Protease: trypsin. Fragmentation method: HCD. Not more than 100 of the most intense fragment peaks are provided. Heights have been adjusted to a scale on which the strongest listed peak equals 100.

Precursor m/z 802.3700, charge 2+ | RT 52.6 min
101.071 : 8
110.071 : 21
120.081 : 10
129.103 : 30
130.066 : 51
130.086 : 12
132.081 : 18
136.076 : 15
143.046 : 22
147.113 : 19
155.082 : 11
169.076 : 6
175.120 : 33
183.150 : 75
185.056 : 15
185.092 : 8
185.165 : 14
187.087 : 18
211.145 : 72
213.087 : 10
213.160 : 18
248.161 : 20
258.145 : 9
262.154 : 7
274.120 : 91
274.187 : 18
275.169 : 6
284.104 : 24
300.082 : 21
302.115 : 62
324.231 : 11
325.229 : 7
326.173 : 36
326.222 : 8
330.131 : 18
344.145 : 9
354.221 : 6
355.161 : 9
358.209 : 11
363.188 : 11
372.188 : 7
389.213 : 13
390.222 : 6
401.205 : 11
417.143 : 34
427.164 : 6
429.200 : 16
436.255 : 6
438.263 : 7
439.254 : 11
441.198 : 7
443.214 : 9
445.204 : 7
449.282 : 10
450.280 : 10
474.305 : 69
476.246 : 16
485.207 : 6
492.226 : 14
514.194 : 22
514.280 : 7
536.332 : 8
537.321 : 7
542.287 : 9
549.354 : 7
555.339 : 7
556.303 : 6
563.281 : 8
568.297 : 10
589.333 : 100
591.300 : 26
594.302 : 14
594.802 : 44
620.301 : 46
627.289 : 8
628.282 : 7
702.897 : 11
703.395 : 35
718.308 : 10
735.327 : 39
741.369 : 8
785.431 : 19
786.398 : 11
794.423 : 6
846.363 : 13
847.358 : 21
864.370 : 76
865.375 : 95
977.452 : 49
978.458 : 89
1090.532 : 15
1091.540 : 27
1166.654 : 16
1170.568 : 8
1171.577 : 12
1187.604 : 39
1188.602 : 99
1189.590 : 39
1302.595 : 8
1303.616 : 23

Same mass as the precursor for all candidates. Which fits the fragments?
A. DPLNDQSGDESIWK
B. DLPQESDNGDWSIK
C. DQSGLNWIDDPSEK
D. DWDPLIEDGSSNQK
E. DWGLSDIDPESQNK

Answer D: DWDPLIEDGSSNQK.

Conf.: confident, 99%
Fragment ions: 101.071 = immonium Q, 129.103 = y1-H2O, 130.086 = y1-NH3, 147.113 = y1, 258.145 = y2-NH3, 274.120 = a2, 275.169 = y2, 284.104 = b2-H2O, 302.115 = b2, 324.231 = int. PLI, 326.173 = int. DPL, 372.188 = y3-NH3, 389.213 = y3, 417.143 = b3, 439.254 = int. DPLI, 476.246 = y4, 514.194 = b4, 563.281 = y5, 568.297 = int. PLIED, 594.302 = y11^2+, 620.301 = y6, 627.289 = b5, 718.308 = y7-NH3, 735.327 = y7, 846.363 = y8-H2O, 847.358 = y8-NH3, 864.370 = y8, 977.452 = y9, 1090.532 = y10, 1170.568 = y11-NH3, 1187.604 = y11, 1302.595 = y12